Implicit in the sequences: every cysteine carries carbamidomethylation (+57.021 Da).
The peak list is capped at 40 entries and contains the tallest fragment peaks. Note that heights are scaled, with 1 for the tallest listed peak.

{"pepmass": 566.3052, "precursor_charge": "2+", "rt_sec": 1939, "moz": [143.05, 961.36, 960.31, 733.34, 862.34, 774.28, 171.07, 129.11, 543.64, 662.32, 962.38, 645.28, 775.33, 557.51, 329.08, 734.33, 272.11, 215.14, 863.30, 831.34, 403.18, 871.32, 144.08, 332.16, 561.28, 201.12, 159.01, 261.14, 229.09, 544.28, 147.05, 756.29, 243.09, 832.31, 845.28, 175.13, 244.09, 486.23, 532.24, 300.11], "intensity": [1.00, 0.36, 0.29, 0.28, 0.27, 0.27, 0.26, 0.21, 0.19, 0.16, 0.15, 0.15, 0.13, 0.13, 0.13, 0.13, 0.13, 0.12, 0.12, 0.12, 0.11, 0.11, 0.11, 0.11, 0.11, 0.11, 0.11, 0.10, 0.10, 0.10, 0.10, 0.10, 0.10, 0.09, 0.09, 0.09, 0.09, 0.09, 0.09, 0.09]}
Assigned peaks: 175.13: y1; 561.28: y5; 662.32: y6; 733.34: y7; 862.34: y8; 961.36: y9; 171.07: b2; 486.23: y4-H2O; 544.28: y5-NH3; 645.28: y6-NH3; 143.05: a2; 557.51: precursor-H2O++; 734.33: y7 iso1; 863.30: y8 iso1; 962.38: y9 iso1
Matches:
1) AVVEATGESIR - almost certain, 99%
Elemental formula: C47H82N14O18
Precursor mass error: +2.4 ppm
Explained intensity: 51%
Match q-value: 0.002
From protein: Apoptosis-inducing factor 1, mitochondrial (A0A913XF84)
Protein positions: 624-634
Precursor neutral mass: 1130.596 Da
Residues the ladder does not order: A1-V2, G7-I10

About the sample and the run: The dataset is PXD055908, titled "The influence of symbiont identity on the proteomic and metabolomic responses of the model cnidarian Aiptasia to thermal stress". The sample was obtained from Exaiptasia diaphana. Recorded for this sample: material: host tissue fraction (symbionts removed). Digestion of the proteins employed trypsin. Fragmentation: HCD; instrument: Orbitrap Fusion Lumos. Fragment tolerance: 0.5 m/z.